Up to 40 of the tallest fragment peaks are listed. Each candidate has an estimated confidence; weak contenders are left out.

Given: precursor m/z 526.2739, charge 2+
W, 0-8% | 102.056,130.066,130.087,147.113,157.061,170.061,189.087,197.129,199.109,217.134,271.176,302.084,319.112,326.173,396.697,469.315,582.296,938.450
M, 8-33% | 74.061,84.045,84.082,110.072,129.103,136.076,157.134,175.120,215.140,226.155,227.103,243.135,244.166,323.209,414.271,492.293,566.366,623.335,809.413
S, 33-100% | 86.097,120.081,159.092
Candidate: LEWMGFIR 0.99
Modifications: none; Chemical formula: C50H74N12O11S; Theoretical neutral mass: 1050.5321 Da; Matched intensity: 63%; Bond coverage: 5 of 7; Residues whose order the peaks leave open: G5-I7
Ions assigned: E-H2O immonium = 84.045, L/I immonium = 86.097, E immonium = 102.056, F immonium = 120.081, W immonium = 159.092, y1+ = 175.120, a2+ = 215.140, b2+ = 243.135, y2-NH3+ = 271.176, y6-NH3++ = 396.697, y4+ = 492.293, y5+ = 623.335, y6+ = 809.413, y7+ = 938.450

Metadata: Enzyme used for proteolysis: trypsin. Instrument: Q Exactive HF; fragmentation: HCD.